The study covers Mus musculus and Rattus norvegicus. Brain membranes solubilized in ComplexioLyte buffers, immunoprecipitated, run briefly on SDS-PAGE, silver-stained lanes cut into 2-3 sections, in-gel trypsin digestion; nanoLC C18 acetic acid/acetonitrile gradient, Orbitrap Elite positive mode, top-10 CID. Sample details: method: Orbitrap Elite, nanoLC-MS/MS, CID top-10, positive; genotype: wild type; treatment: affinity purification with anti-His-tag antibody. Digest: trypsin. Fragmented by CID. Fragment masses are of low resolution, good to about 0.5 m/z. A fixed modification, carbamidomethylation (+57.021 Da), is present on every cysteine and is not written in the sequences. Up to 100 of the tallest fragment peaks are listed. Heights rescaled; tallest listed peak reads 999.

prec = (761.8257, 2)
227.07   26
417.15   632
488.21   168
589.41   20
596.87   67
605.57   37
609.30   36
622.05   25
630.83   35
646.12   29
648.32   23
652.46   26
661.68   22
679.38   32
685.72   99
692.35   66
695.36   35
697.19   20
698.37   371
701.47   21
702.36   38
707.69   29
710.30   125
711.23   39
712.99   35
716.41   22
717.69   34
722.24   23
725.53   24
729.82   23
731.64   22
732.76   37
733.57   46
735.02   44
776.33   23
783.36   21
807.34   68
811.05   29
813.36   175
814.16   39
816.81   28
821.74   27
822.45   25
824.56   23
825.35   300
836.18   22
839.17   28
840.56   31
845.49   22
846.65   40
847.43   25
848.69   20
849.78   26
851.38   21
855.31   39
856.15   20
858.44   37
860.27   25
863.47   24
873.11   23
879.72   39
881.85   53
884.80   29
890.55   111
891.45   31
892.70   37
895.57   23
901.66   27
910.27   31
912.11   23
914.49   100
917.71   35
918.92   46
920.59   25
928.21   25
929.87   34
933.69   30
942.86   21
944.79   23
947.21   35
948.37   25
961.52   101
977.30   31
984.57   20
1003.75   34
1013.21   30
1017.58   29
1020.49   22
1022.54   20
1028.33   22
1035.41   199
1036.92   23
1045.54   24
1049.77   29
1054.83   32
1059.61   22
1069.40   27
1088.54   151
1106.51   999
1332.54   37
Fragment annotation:
417.15  y4
488.21  y5
609.30  b5
692.35  b6-H2O
698.37  y7
710.30  b6
711.23  b6 iso1
807.34  b7-H2O
813.36  y8
825.35  b7
914.49  y9
1035.41  b9
1045.54  y10
1088.54  b10-H2O
1106.51  b10
1332.54  b12
Assignment: FGSWMTDPLAPEGD (near certain)
Chemical formula: C68H95N15O23S
Theoretical neutral mass: 1521.6446 Da
Error: -5.1 ppm
Matched intensity: 57%
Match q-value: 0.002
Precursor neutral mass: 1521.637 Da
Peptide ends: one end was not made by the enzyme
Residues whose order the peaks leave open: F1-W4, P8-L9, P11-E12, G13-D14